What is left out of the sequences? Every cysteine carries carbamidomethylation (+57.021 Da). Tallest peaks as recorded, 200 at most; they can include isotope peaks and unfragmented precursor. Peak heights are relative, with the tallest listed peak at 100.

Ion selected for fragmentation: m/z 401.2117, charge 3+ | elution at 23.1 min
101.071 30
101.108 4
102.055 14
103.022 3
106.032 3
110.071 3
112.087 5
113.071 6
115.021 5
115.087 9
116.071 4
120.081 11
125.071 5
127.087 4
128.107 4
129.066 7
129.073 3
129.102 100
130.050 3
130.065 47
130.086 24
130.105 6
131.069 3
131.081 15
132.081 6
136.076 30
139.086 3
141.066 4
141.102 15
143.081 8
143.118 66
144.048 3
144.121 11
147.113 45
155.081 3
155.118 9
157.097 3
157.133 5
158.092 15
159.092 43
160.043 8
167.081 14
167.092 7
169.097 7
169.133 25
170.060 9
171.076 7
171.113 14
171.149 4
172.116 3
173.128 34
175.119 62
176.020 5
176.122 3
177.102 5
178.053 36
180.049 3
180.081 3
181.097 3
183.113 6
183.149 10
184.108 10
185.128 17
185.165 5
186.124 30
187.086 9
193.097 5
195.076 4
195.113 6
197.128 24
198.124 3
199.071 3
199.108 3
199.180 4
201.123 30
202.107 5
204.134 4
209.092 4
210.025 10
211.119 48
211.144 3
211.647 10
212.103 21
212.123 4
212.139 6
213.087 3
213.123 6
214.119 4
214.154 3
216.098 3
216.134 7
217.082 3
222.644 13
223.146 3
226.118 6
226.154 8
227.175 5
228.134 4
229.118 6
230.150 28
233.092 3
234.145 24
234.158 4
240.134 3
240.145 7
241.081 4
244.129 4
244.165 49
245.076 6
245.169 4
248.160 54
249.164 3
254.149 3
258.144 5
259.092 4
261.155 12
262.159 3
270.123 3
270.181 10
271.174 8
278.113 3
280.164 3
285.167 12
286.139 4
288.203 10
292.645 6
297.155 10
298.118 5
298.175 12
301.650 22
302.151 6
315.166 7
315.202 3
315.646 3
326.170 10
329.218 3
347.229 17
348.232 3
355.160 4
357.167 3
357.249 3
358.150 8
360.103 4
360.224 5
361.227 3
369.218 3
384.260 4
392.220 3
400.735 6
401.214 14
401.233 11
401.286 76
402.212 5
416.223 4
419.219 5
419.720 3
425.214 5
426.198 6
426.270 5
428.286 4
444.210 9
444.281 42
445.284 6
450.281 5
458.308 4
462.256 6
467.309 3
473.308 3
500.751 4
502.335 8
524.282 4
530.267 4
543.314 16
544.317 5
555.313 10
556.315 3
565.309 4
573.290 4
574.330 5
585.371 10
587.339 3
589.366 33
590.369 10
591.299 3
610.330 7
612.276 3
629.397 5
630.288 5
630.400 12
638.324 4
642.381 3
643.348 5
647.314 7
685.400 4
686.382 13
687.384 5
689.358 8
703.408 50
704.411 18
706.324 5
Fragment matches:
101.071  Imm-Q
101.108  Imm-K
102.055  Imm-E
116.071  y2-NH3++
129.102  y1-H2O
130.086  y1-NH3
147.113  y1
159.092  Imm-W
169.097  b2-NH3
186.124  b2
222.644  y4++
223.146  y4++ 13C
230.150  y2-H2O
248.160  y2
249.164  y2 13C
280.164  internal PVT-H2O
297.155  b3-H2O
298.175  internal PVT
315.166  b3
315.646  b5++
329.218  y3-H2O
347.229  y3
348.232  y3 13C
401.214  prec+++
426.198  b4-H2O
426.270  y4-H2O
444.210  b4
444.281  y4
445.284  y4 13C
555.313  y5-NH3
556.315  y5-NH3 13C
612.276  b5-H2O
630.288  b5
Best match: GKEEWQPVTK - 0.99
Monoisotopic mass: 1200.6139 Da
Matched intensity: 27%
Cleavages seen: 8 of 9
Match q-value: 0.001

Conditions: The sample derives from Macrostomum lignano. The study identifies the proteins behind temporary adhesion in the flatworm Macrostomum lignano. Adhesive footprints from intact and tail-amputated worms, deglycosylated tail tissue, and lectin PNA pull-downs with blocked-lectin controls were analysed by LC-MS/MS after digestion with different proteases. Sample conditions: strain: DV1; material: adhesive footprints. Enzyme: trypsin. Tandem mass spectra were obtained on Q Exactive by means of HCD fragmentation.